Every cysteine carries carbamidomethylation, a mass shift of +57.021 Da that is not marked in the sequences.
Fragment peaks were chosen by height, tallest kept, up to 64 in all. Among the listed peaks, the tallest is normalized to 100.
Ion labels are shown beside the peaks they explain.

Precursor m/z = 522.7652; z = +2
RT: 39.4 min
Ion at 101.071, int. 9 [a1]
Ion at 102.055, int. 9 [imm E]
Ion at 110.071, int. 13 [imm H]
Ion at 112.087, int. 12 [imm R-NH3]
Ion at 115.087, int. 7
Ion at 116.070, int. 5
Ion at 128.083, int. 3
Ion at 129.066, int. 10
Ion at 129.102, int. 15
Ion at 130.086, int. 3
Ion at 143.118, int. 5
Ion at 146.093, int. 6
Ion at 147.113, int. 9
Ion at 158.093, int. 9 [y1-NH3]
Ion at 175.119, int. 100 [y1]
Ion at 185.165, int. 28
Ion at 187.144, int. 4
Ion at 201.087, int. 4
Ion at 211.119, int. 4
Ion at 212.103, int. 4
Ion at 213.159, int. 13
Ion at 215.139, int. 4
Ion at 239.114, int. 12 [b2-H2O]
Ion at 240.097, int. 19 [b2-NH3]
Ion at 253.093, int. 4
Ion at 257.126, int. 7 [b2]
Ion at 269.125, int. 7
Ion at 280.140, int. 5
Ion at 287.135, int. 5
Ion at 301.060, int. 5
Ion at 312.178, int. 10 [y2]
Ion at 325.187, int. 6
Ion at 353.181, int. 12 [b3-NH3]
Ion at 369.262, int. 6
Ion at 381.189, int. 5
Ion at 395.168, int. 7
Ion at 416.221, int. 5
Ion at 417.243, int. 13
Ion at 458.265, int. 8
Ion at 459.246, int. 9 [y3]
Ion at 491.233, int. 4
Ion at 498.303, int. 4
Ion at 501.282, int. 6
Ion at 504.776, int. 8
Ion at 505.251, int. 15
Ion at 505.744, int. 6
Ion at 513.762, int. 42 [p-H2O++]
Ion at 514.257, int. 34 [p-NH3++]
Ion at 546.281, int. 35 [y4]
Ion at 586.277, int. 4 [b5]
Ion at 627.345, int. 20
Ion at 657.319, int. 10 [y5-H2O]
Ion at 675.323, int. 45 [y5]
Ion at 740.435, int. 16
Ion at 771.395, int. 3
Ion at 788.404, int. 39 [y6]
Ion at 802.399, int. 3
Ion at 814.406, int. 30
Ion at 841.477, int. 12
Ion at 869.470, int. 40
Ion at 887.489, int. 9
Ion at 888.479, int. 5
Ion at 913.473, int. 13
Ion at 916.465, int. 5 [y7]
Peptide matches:
1. QQLESFHR (99%)
Elemental formula: C45H69N15O14; Mass error: +1.0 ppm; Matched intensity: 52%; Measured neutral mass: 1043.516 Da; Residues the ladder does not order: none

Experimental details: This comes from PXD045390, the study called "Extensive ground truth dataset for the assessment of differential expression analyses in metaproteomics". Proteolysis was carried out with trypsin. Setup: Orbitrap Exploris 480, HCD.